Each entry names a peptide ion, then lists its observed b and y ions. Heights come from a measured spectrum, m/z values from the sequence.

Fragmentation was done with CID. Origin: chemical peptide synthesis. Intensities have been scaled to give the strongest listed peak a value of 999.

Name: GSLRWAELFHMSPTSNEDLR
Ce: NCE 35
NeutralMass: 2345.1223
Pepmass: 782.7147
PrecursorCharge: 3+
MZ: [288.203, 367.177, 403.230, 414.246, 417.701, 457.248, 466.228, 509.744, 532.273, 575.264, 599.312, 600.325, 643.793, 646.315, 664.832, 671.362, 708.348, 717.328, 733.348, 756.874, 773.870, 800.405, 807.398, 834.395, 838.391, 873.909, 907.936, 913.489, 931.448, 966.949, 972.457, 1018.480, 1029.971, 1045.000, 1060.557, 1086.513, 1101.542, 1145.058, 1149.521, 1197.616, 1286.579, 1328.657]
rel: [310, 10, 30, 30, 10, 20, 30, 20, 40, 20, 559, 110, 110, 20, 380, 30, 689, 40, 60, 60, 420, 100, 20, 60, 20, 30, 40, 140, 629, 30, 60, 500, 999, 30, 350, 80, 10, 20, 240, 60, 30, 40]
annotation: ["y2", "y6^2", "y3", "b4", "y7^2", "b8^2", "y8^2", "y9^2", "y4", "y10^2", "b10^2", "b5", "y11^2", "y5", "b11^2", "b6", "b12^2", "y12^2", "y6", "b13^2", "y13^2", "b7", "b14^2", "y7", "y14^2", "y15^2", "b16^2", "b8", "y8", "y16^2", "b17^2", "y9", "b18^2", "y17^2", "b9", "b19^2", "y18^2", "y19^2", "y10", "b10", "y11", "b11"]

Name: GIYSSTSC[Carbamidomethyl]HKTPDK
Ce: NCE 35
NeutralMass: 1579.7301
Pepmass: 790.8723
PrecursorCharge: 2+
MZ: [334.176, 359.193, 421.208, 460.240, 486.732, 580.772, 588.335, 696.320, 705.820, 717.820, 725.394, 762.362, 885.425, 972.457, 993.409, 1073.504, 1121.504, 1160.536, 1222.552, 1247.568, 1434.632]
rel: [91, 381, 36, 327, 36, 109, 91, 91, 436, 999, 164, 127, 109, 127, 182, 127, 545, 145, 272, 164, 145]
annotation: ["b3", "y3", "b4", "y4", "y8^2", "y10^2", "y5", "b7", "y12^2", "b13^2", "y6", "y13^2", "y7", "y8", "b9", "y9", "b10", "y10", "b11", "y11", "b13"]

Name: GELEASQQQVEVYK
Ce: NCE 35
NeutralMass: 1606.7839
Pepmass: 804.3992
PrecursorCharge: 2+
MZ: [300.155, 310.176, 409.245, 429.198, 500.235, 538.287, 554.785, 587.267, 590.304, 637.356, 654.825, 711.367, 715.326, 765.414, 843.384, 893.473, 971.443, 1021.531, 1070.511, 1108.563, 1179.600, 1199.554, 1298.622, 1308.643, 1461.686]
rel: [80, 390, 330, 160, 190, 769, 20, 120, 30, 320, 130, 320, 230, 360, 140, 619, 180, 350, 500, 999, 619, 350, 599, 100, 300]
annotation: ["b3", "y2", "y3", "b4", "b5", "y4", "y9^2", "b6", "y10^2", "y5", "y11^2", "y12^2", "b7", "y6", "b8", "y7", "b9", "y8", "b10", "y9", "y10", "b11", "b12", "y11", "b13"]

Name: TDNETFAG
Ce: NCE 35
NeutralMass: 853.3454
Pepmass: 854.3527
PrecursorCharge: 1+
MZ: [395.193, 460.167, 524.235, 561.215, 638.278, 708.284, 753.305, 779.321]
rel: [10, 90, 20, 230, 70, 929, 20, 999]
annotation: ["y4", "b4", "y5", "b5", "y6", "b6", "y7", "b7"]

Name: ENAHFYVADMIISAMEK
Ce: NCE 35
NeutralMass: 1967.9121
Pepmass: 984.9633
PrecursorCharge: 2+
MZ: [407.196, 452.189, 478.233, 554.772, 565.265, 599.257, 646.292, 678.349, 746.350, 762.321, 781.869, 791.433, 827.902, 861.389, 863.421, 911.911, 920.442, 922.474, 932.426, 1037.501, 1047.453, 1108.538, 1178.494, 1207.606, 1291.578, 1370.669, 1404.662, 1491.694, 1517.738, 1562.731, 1654.797, 1693.771, 1822.814]
rel: [122, 122, 97, 73, 341, 341, 49, 244, 49, 317, 24, 171, 585, 414, 171, 49, 171, 414, 195, 292, 195, 828, 122, 585, 195, 999, 219, 49, 536, 49, 49, 49, 49]
annotation: ["y3", "b4", "y4", "y10^2", "y5", "b5", "b11^2", "y6", "b13^2", "b6", "b14^2", "y7", "y14^2", "b7", "y15^2", "b16^2", "y16^2", "y8", "b8", "y9", "b9", "y10", "b10", "y11", "b11", "y12", "b12", "b13", "y13", "b14", "y14", "b15", "b16"]

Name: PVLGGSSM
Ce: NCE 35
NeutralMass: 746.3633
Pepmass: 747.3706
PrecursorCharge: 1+
MZ: [237.090, 310.213, 324.122, 367.234, 381.144, 424.255, 438.165, 511.287, 551.249, 598.320, 650.318]
rel: [30, 160, 20, 140, 20, 170, 190, 400, 999, 320, 70]
annotation: ["y2", "b3", "y3", "b4", "y4", "b5", "y5", "b6", "y6", "b7", "y7"]

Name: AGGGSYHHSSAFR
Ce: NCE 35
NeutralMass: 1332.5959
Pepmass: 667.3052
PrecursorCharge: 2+
MZ: [243.109, 315.635, 322.187, 330.141, 352.677, 393.224, 421.207, 427.681, 471.197, 480.257, 493.204, 502.738, 506.715, 546.255, 567.289, 574.765, 580.249, 603.276, 630.263, 631.787, 704.347, 767.322, 841.406, 854.354, 941.386, 1004.470, 1012.423, 1091.502, 1148.523, 1159.492, 1205.545, 1262.566]
rel: [20, 20, 70, 40, 20, 60, 130, 10, 20, 270, 40, 50, 30, 110, 849, 140, 120, 410, 599, 310, 999, 390, 659, 160, 70, 110, 70, 80, 10, 160, 40, 50]
annotation: ["b4", "b7^2", "y2", "b5", "y6^2", "y3", "y7^2", "b9^2", "b10^2", "y4", "b6", "y8^2", "b11^2", "y9^2", "y5", "y10^2", "b12^2", "y11^2", "b7", "y12^2", "y6", "b8", "y7", "b9", "b10", "y8", "b11", "y9", "y10", "b12", "y11", "y12"]

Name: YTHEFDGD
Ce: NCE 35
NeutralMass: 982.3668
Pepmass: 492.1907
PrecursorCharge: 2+
MZ: [191.066, 265.118, 306.093, 339.648, 360.135, 397.161, 402.177, 410.659, 425.672, 453.162, 531.220, 582.204, 678.288, 719.263, 793.315, 820.311, 850.337]
rel: [420, 50, 150, 20, 30, 220, 390, 410, 370, 549, 250, 60, 679, 110, 999, 80, 929]
annotation: ["y2", "b2", "y3", "b5^2", "y6^2", "b6^2", "b3", "y7^2", "b7^2", "y4", "b4", "y5", "b5", "y6", "b6", "y7", "b7"]

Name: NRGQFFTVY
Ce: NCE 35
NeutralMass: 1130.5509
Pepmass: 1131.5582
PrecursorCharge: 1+
MZ: [328.173, 382.197, 456.231, 529.266, 603.300, 676.334, 750.368, 804.393, 851.416, 861.414, 950.484, 1017.515]
rel: [30, 20, 60, 20, 100, 30, 140, 30, 310, 40, 999, 130]
annotation: ["b3", "y3", "b4", "y4", "b5", "y5", "b6", "y6", "b7", "y7", "b8", "y8"]

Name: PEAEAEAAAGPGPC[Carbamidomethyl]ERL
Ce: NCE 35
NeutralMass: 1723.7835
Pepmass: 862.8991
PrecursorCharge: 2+
MZ: [288.203, 298.140, 417.246, 427.182, 498.219, 614.293, 627.262, 674.329, 698.299, 714.333, 731.350, 749.851, 769.336, 797.352, 814.373, 828.403, 840.373, 885.425, 897.395, 956.462, 994.448, 1027.499, 1051.469, 1098.536, 1227.579, 1298.616, 1308.552, 1427.658, 1437.595, 1498.695]
rel: [20, 50, 20, 100, 90, 40, 110, 130, 200, 20, 50, 30, 270, 210, 20, 649, 509, 999, 280, 430, 20, 340, 60, 230, 120, 80, 20, 10, 20, 30]
annotation: ["y2", "b3", "y3", "b4", "b5", "y12^2", "b6", "y5", "b7", "y14^2", "y6", "y15^2", "b8", "b16^2", "y16^2", "y7", "b9", "y8", "b10", "y9", "b11", "y10", "b12", "y11", "y12", "y13", "b14", "y14", "b15", "y15"]

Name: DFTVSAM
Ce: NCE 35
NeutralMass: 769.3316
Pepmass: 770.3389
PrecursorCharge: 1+
MZ: [263.103, 308.127, 364.150, 407.196, 463.219, 508.244, 550.251, 621.288, 655.312]
rel: [25, 25, 76, 76, 215, 215, 253, 999, 13]
annotation: ["b2", "y3", "b3", "y4", "b4", "y5", "b5", "b6", "y6"]